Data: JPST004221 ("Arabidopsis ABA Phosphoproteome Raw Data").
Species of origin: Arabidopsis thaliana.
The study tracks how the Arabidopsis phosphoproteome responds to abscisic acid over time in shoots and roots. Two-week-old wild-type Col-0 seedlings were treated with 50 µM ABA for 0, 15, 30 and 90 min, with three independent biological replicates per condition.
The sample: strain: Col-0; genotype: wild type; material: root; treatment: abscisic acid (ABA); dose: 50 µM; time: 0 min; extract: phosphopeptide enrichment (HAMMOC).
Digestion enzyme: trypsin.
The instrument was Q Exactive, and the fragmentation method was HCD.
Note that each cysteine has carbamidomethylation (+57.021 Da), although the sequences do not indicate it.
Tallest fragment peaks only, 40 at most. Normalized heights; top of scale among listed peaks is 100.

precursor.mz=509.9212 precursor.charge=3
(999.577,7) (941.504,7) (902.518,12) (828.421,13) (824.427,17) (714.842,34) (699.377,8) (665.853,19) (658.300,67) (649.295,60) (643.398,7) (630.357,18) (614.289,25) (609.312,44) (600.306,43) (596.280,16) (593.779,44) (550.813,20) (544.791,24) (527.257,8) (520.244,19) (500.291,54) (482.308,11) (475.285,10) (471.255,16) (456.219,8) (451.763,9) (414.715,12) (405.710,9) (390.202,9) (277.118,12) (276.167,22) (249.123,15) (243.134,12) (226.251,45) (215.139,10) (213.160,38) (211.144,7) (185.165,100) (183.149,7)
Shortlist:
- VLEFLES[Phospho]PKETR | 0.99
Mods: phosphorylation on S7; Calculated monoisotopic mass: 1526.7382 Da; Matched intensity: 66%; Bond coverage: 6 of 11; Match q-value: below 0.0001; Residues whose order the peaks leave open: L5-S7, P8-E10, T11-R12
Ions assigned:
(999.577,7)(?) (941.504,7)(y8-H3PO4) (902.518,12)(?) (828.421,13)(y7-H3PO4) (824.427,17)(?) (714.842,34)(y11^2+) (699.377,8)(y6-H3PO4) (665.853,19)(y11-H3PO4^2+) (658.300,67)(y10^2+) (649.295,60)(y10-H2O^2+) (643.398,7)(?) (630.357,18)(y5) (614.289,25)(?) (609.312,44)(y10-H3PO4^2+) (600.306,43)(?) (596.280,16)(?) (593.779,44)(y9^2+) (550.813,20)(?) (544.791,24)(y9-H3PO4^2+) (527.257,8)(?) (520.244,19)(y8^2+) (500.291,54)(?) (482.308,11)(?) (475.285,10)(?) (471.255,16)(b4-H2O) (456.219,8)(?) (451.763,9)(?) (414.715,12)(y7-H3PO4^2+) (405.710,9)(?) (390.202,9)(int LEF) (277.118,12)(int EF) (276.167,22)(y2) (249.123,15)(int EF-CO) (243.134,12)(int LE) (226.251,45)(?) (215.139,10)(int LE-CO) (213.160,38)(b2) (211.144,7)(?) (185.165,100)(a2) (183.149,7)(?)